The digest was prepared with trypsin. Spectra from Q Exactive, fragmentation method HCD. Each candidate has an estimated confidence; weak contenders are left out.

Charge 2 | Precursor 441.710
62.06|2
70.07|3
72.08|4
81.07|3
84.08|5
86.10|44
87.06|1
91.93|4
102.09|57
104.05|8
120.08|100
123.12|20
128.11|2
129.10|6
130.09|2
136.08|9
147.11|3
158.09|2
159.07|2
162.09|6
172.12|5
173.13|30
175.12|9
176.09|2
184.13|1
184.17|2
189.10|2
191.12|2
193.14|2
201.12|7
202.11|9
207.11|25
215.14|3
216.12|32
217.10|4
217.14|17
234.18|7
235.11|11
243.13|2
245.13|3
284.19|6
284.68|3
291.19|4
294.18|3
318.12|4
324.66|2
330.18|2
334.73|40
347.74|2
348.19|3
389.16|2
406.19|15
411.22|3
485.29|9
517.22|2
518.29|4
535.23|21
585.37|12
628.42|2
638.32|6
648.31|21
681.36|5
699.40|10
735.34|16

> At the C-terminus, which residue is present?
Arginine, R.

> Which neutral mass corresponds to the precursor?
881.405 Da [(m/z − 1.00728) × 2].

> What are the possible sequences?
FSLEAC[Carbamidomethyl]R - 0.99

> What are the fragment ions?
175.12 y1 +R; 406.19 y3 +AC[Carbamidomethyl]; 535.23 y4 +E; 648.31 y5 +L; 324.66 y5++; 735.34 y6 +S; 235.11 b2 +FS; 348.19 b3 +L; 158.09 y1-NH3; 318.12 y2-NH3; 389.16 y3-NH3; 517.22 y4-H2O; 217.10 b2-H2O; 330.18 b3-H2O; 207.11 a2; 173.13 internal-SL-CO; 201.12 internal-SL; 215.14 internal-LE-CO; 243.13 internal-LE; 86.10 immonium L/I; 120.08 immonium F